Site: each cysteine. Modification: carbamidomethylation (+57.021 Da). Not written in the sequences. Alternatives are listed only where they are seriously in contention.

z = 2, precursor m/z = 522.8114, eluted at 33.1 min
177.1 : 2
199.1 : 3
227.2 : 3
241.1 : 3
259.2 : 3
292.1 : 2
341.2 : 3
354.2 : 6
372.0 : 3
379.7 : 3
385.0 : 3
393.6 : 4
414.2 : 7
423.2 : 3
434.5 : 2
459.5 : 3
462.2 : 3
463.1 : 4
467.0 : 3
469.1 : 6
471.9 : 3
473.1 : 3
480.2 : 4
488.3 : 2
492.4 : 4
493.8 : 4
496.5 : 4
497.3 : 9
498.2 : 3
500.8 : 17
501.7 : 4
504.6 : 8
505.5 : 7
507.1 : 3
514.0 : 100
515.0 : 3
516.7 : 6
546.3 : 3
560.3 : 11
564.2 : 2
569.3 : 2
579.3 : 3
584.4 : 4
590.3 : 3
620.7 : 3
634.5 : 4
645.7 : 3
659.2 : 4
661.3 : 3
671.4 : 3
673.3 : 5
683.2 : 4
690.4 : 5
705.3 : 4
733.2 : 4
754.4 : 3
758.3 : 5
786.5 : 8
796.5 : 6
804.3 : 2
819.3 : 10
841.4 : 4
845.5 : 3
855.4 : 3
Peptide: EELLCLK(+6)K(+6)
Conf.: 0.85
Runners-up: EELICLK(+6)K(+6) 0.10
I/L variants: identical fragment masses.
Formula: C33[13C]12H81N11O14S | Mass error: -0.5 ppm | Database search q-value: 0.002 | Neutral mass: 1043.608 Da
Fragment ions under the best match:
b2-H2O	241.1
b3-H2O	354.2
parent-H2O++	514.0
y4	560.3
y5	673.3
b6	758.3
y6	786.5

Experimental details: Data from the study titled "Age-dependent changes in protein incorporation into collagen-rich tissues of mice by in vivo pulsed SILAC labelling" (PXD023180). The sample was obtained from Mus musculus. Sample details: treatment: pulsed SILAC heavy lysine diet. Proteins were cut into peptides with trypsin. Precursors were fragmented using CID. Fragment tolerance: 0.5 m/z.